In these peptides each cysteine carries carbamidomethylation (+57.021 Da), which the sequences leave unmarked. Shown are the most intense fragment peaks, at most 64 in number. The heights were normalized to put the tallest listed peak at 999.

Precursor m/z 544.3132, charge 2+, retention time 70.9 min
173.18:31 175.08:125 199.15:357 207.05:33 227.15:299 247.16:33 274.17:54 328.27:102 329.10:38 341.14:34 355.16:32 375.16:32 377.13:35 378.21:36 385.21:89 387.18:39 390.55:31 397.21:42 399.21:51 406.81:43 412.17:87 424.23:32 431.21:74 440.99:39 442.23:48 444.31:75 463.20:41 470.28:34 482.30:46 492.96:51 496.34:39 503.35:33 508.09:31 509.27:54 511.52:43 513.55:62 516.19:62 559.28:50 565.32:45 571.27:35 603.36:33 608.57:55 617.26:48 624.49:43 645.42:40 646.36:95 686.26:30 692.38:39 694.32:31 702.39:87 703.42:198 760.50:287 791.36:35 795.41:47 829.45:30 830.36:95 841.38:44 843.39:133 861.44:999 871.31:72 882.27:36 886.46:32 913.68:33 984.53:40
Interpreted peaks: y1 (175.08), y2 (274.17), y3 (387.18), y4 (444.31), y5 (559.28), y6 (646.36), y7 (703.42), y8 (760.50), y9 (861.44), b2 (227.15), b3 (328.27), b4 (385.21), b5 (442.23), y9-H2O (843.39), b5-H2O (424.23), a2 (199.15)
Best match: IITGGSDGLVR (0.99)
PTMs: none
Precursor mass error: +7.8 ppm
Share of listed intensity explained: 58%
Cleavages seen: 9 of 10
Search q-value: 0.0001
Residues the ladder does not order: none

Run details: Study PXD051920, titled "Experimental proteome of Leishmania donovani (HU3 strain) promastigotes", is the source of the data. The sample under study is from Leishmania donovani. The sample: strain: HU3; material: promastigote cells; time: mid-logarithmic growth phase; medium: RPMI with 10% fetal bovine serum and hemin. Digestion enzyme: trypsin. Instrument = LTQ Orbitrap Velos. Fragments were measured at unit resolution, so match them within 0.5 m/z.